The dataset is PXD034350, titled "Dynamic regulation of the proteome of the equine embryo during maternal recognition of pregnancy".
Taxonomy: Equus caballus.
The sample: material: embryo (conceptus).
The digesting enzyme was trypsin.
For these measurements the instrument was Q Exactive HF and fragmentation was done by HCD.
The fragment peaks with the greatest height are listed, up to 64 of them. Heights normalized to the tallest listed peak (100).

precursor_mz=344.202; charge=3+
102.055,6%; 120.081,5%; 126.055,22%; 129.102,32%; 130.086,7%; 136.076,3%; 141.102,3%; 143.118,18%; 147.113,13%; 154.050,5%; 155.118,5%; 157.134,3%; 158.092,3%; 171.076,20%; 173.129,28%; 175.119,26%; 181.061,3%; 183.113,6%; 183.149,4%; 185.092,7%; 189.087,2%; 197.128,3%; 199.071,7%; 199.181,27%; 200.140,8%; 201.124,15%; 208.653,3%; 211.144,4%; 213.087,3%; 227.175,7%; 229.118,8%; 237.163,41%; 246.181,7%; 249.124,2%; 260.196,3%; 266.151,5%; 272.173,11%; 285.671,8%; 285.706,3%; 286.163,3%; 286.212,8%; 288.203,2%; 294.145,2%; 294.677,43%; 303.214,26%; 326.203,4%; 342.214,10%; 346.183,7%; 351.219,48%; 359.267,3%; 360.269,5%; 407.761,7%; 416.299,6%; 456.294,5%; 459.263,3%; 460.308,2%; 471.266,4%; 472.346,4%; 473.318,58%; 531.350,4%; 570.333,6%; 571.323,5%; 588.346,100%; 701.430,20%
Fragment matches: 175.12 is y1, 303.21 is y2, 416.30 is y3, 208.65 is y3++, 473.32 is y4, 237.16 is y4++, 588.35 is y5, 294.68 is y5++, 701.43 is y6, 351.22 is y6++, 407.76 is y7++, 158.09 is y1-NH3, 200.14 is y3-NH3++, 456.29 is y4-NH3, 570.33 is y5-H2O, 571.32 is y5-NH3, 285.67 is y5-H2O++, 286.16 is y5-NH3++, 342.21 is y6-H2O++, 199.07 is b2-H2O, 102.06 is a1, 189.09 is a2, 173.13 is int SL-CO, 183.11 is int SL-H2O, 199.18 is int LI-CO, 201.12 is int SL, 227.18 is int LI, 229.12 is int ID
Possible identities:
* ESLIDGIKR, probability 80%
* ESILDGLKR, probability 20%
Measured neutral mass: 1029.584 Da